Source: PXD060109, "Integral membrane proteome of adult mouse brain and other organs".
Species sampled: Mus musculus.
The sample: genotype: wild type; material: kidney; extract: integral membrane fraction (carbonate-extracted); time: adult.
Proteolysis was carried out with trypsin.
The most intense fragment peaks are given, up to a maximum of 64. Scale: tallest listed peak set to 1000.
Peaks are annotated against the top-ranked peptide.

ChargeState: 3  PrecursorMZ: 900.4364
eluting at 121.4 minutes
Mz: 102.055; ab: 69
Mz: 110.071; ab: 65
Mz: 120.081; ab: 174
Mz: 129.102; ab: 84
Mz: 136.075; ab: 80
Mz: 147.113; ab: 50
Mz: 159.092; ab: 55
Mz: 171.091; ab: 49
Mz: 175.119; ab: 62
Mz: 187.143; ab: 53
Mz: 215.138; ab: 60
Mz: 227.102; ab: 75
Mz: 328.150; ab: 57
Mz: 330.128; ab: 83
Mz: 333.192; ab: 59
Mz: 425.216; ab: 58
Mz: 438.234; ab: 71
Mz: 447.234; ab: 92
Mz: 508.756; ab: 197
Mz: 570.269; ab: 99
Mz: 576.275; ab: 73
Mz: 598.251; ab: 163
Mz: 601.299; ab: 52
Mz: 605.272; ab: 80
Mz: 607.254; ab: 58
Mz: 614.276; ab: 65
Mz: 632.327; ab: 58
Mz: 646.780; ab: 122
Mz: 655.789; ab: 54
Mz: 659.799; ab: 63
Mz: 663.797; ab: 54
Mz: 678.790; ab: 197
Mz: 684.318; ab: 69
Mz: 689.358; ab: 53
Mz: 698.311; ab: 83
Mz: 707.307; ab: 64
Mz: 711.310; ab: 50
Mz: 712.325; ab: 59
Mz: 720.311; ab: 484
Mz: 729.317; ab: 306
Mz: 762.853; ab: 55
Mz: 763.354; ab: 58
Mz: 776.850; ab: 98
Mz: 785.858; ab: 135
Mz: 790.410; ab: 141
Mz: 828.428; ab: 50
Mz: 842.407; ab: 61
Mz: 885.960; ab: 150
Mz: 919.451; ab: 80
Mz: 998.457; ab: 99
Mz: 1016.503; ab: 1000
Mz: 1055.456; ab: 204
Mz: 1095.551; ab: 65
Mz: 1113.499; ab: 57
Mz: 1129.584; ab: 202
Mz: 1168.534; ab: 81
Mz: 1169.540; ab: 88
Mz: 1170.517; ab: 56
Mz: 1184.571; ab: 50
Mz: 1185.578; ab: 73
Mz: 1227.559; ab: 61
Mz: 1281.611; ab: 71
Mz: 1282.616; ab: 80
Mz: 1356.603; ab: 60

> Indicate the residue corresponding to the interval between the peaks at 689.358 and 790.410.
The match is threonine (T): gap 101.052, residue mass 101.048.

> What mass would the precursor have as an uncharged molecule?
M = (m/z − 1.00728) × 3 = 2698.287 Da.

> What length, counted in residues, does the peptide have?
A total of 23 residues.

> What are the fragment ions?
102.055 (immonium E) | 110.071 (immonium H) | 120.081 (immonium F) | 129.102 (y1-H2O+) | 147.113 (y1+) | 159.092 (immonium W) | 187.143 (int TL-CO) | 215.138 (int TL) | 227.102 (int PE) | 328.150 (int PET) | 333.192 (y2+) | 447.234 (y3+) | 508.756 (y8++) | 576.275 (y4+) | 605.272 (b11-H2O++) | 614.276 (b11++) | 632.327 (b5+) | 678.790 (b12++) | 684.318 (int PETLEN) | 689.358 (y5+) | 720.311 (b13-H2O++) | 729.317 (b13++) | 776.850 (b14-H2O++) | 785.858 (b14++) | 790.410 (y6+) | 828.428 (y15-H2O++) | 842.407 (b15++) | 919.451 (y7+) | 1016.503 (y8+) | 1113.499 (b9+) | 1129.584 (y9+) | 1170.517 (b10+) | 1227.559 (b11+) | 1356.603 (b12+)

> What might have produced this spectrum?
  FPHLHSC[Carbamidomethyl]FSGGETLLPETLENWK, almost certain, 99%

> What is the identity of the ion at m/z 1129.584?
The ion y9+ gives the peak at m/z 1129.584; it corresponds to the last 9 residues (LPETLENWK), charge 1+.

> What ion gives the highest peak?
The m/z 1016.503 peak is y8+, meaning the last 8 residues (PETLENWK), charge 1+.